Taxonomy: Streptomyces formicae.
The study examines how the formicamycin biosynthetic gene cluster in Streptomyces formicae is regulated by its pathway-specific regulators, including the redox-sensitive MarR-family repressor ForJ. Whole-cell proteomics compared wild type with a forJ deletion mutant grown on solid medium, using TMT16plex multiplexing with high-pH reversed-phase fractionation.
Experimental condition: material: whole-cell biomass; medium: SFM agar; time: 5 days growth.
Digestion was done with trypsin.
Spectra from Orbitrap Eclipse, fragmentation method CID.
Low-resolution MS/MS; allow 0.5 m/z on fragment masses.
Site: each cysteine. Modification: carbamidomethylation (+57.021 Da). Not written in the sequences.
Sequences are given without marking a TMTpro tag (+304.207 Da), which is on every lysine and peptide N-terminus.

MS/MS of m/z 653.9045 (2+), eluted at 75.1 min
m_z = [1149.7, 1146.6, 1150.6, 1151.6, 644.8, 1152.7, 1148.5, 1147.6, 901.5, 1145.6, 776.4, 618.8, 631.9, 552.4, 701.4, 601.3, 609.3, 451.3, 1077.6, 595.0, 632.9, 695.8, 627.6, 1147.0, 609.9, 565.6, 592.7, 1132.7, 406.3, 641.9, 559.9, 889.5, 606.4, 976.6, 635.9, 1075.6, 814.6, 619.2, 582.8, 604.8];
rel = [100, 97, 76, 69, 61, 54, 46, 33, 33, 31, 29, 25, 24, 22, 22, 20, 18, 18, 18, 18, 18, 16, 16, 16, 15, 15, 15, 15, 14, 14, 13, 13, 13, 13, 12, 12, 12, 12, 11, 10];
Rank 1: TSLGLLSVGR
Est. probability: 99%
Molecular formula: C51[13C]7H104N14[15N]2O17
Calculated monoisotopic mass: 1305.7941 Da
Matched intensity: 23%
Bonds covered: 8 of 9
Protein match: Aminoglycoside phosphotransferase (KY5_6415c, A0A291QJ02)
Position in protein: 262-271
Protein's organism: Streptomyces formicae
Observed mass: 1305.794 Da
Explained peaks: 644.8 is p-H2O++, 901.5 is y9, 776.4 is b5, 701.4 is y7, 451.3 is y9++, 1132.7 is b9, 406.3 is b1, 889.5 is b6, 606.4 is b3, 976.6 is b7, 1075.6 is b8, 814.6 is y8